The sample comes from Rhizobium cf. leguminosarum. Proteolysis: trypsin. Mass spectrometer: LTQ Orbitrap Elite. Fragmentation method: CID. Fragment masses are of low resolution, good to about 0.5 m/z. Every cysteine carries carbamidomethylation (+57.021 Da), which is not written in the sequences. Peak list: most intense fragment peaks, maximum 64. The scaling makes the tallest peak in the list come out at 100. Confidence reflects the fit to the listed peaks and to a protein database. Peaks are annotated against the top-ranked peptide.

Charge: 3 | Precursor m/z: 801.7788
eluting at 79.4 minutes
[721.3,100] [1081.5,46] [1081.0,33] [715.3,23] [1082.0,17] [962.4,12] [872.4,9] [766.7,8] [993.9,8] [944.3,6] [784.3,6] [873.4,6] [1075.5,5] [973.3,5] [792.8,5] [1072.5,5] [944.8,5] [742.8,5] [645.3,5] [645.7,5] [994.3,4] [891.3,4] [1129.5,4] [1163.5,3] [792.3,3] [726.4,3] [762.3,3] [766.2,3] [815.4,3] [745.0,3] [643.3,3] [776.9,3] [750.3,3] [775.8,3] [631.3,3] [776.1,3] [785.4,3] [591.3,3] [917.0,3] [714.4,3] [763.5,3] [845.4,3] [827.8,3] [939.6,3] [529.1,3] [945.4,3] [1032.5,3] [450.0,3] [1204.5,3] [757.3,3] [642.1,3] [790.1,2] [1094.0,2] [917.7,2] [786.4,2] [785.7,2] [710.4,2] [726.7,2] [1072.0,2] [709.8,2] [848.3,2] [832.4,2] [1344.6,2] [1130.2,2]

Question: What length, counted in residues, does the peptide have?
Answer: 25 residues long.

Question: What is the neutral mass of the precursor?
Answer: 2402.315 Da; that is (m/z − 1.00728) times 3.

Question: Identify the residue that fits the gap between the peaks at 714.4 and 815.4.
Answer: The residue mass of threonine (T) is 101.0, which matches the gap of 101.0.

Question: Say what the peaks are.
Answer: 643.3 (y6), 714.4 (y7), 715.3 (y23-H2O^3+), 721.3 (y23^3+), 726.4 (y16^2+), 766.7 (b16^2+), 776.1 (y17^2+), 815.4 (y8), 832.4 (y18^2+), 845.4 (b18^2+), 872.4 (y9), 873.4 (y9 isotope), 939.6 (y20^2+), 1032.5 (y22^2+), 1081.5 (y23^2+)

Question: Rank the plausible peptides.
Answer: LEPGETILVHAGGSGIGTAAIQLAK
How sure: 0.99
Other candidates: none

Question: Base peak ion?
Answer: Identity of m/z 721.3: y23^3+ - the last 23 residues (PGETILVHAGGSGIGTAAIQLAK), charge 3+.

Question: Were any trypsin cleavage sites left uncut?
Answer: Missed cleavages: none.